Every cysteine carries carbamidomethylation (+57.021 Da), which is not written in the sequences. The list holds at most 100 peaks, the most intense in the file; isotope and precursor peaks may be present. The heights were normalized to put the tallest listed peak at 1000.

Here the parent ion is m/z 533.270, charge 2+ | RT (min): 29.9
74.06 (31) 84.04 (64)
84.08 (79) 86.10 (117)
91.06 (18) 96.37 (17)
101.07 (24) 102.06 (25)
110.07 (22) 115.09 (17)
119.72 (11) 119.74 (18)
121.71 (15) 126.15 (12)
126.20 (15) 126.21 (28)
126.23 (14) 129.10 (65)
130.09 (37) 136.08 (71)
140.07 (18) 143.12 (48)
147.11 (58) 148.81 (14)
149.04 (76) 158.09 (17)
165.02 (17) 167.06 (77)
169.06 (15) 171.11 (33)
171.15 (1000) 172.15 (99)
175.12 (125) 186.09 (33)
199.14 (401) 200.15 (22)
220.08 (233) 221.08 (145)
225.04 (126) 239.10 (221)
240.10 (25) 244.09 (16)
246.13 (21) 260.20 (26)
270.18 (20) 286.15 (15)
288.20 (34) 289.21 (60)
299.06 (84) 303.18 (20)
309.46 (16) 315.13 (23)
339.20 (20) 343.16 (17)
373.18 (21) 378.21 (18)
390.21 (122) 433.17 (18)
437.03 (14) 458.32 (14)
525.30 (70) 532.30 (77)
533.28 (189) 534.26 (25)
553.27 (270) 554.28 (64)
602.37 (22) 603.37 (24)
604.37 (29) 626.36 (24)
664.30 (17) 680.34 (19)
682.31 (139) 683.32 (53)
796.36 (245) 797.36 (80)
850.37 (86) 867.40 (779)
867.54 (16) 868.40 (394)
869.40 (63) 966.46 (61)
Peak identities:
y1: 175.12
y2: 303.18
y3: 390.21
y4: 553.27
y5: 682.31
y6: 796.36
y7: 867.40
y8: 966.46
b2: 199.14
b3: 270.18
y1-NH3: 158.09
y2-NH3: 286.15
y3-NH3: 373.18
y5-H2O: 664.30
y7-NH3: 850.37
a2: 171.15
int(VA-CO): 143.12
int(VA): 171.11
int(AN): 186.09
int(NE): 244.09
int(ANE): 315.13
imm. E-H2O: 84.04
imm. Q: 101.07
imm. E: 102.06
imm. Y: 136.08
a2 M+1: 172.15
b2 M+1: 200.15
y4 M+1: 554.28
y5 M+1: 683.32
y6 M+1: 797.36
y7 M+1: 868.40
y7 M+2: 869.40
Shortlist:
1. VVANEYSQR, probability 99%
Theoretical neutral mass: 1064.5251 Da; Matched intensity: 65%; Bonds covered: 8 of 8; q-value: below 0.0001; Residues the ladder does not order: none

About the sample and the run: The origin of the sample is Drosophila melanogaster. Dissected flight muscle (30 flies per sample) processed with iST kit (trypsin); peptides separated on 25 cm C18 nanoLC column, 100 min gradient; Q Exactive HF, data-dependent top-10 acquisition, label-free. The sample: material: flight muscle. The digest was prepared with trypsin. Tandem mass spectra were obtained on Q Exactive HF by means of HCD fragmentation.